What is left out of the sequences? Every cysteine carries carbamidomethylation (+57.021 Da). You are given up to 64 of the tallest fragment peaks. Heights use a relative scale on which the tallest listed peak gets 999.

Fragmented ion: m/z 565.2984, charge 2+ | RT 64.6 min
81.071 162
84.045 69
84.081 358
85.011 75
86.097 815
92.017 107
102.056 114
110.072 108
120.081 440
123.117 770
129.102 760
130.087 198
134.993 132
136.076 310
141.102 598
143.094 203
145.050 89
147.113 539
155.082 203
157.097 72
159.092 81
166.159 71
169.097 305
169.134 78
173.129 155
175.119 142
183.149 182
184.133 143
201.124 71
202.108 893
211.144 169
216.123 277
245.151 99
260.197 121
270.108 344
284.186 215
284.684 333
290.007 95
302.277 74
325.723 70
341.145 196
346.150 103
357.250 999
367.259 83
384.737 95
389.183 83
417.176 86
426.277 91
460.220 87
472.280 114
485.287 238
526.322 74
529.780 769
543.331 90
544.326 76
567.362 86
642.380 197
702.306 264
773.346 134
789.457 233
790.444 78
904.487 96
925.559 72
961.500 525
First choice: APGDFGIDPLK
Estimated probability: 99%
Modifications: none | Elemental formula: C52H80N12O16 | Calculated mass: 1128.5815 Da | Intensity explained: 56% | Bonds covered: 9 of 10 | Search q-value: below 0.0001 | Protein's organism: Ectocarpus siliculosus | Stretches of unproven order: G6-I7
Labelled peaks: 84.08 is imm K-NH3 | 86.10 is imm L/I | 120.08 is imm F | 129.10 is y(1)-H2O | 130.09 is y(1)-NH3 | 141.10 is a(2) | 147.11 is y(1) | 155.08 is PG internal | 169.10 is b(2) | 183.15 is PL-CO internal | 211.14 is PL internal | 260.20 is y(2) | 270.11 is PGD internal | 341.15 is b(4) | 357.25 is y(3) | 417.18 is PGDF internal | 472.28 is y(4) | 529.78 is y(10)^2+ | 642.38 is y(6) | 773.35 is b(8) | 789.46 is y(7) | 904.49 is y(8) | 961.50 is y(9)

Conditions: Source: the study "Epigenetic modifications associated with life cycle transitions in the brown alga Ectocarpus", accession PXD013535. Sample from Ectocarpus siliculosus. Recorded for this sample: strain: Ec32; material: histones from isolated nuclei; extract: acid-extracted histones, SDS-PAGE gel band, protease digest. enzyme=trypsin. Instrument: Q Exactive HF-X; fragmentation: HCD.